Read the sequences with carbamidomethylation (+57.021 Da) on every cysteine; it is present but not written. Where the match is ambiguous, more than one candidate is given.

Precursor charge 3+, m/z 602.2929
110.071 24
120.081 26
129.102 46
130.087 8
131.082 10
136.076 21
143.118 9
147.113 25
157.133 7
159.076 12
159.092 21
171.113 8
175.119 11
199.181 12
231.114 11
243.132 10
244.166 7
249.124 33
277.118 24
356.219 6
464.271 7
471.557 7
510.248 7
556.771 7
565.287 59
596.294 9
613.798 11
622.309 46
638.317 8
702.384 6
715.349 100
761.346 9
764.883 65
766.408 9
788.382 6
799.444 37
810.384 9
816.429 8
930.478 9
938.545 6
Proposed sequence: EFVWNPRTHQFMGR
Certainty: secure, 99%
Mass error: -3.2 ppm
Bond coverage: 6 of 13
Ions assigned:
110.071 24 imm. H
120.081 26 imm. F
129.102 46 ?
130.087 8 ?
131.082 10 ?
136.076 21 ?
143.118 9 ?
147.113 25 ?
157.133 7 ?
159.076 12 ?
159.092 21 imm. W
171.113 8 ?
175.119 11 y1
199.181 12 ?
231.114 11 ?
243.132 10 ?
244.166 7 ?
249.124 33 a2
277.118 24 b2
356.219 6 ?
464.271 7 ?
471.557 7 ?
510.248 7 y4
556.771 7 y9-NH3²⁺
565.287 59 y9²⁺
596.294 9 precursor-H2O³⁺
613.798 11 y10-NH3²⁺
622.309 46 y10²⁺
638.317 8 ?
702.384 6 ?
715.349 100 y11²⁺
761.346 9 ?
764.883 65 y12²⁺
766.408 9 ?
788.382 6 ?
799.444 37 ?
810.384 9 ?
816.429 8 ?
930.478 9 ?
938.545 6 ?

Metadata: The study's record names Homo sapiens and Mus musculus. Recorded for this sample: strain: C57BL/6; material: cerebellum; genotype: wild type; extract: whole tissue lysate (8 M urea); method: Orbitrap Exploris 480. Protein digestion was performed with trypsin. The spectra were recorded with HCD fragmentation.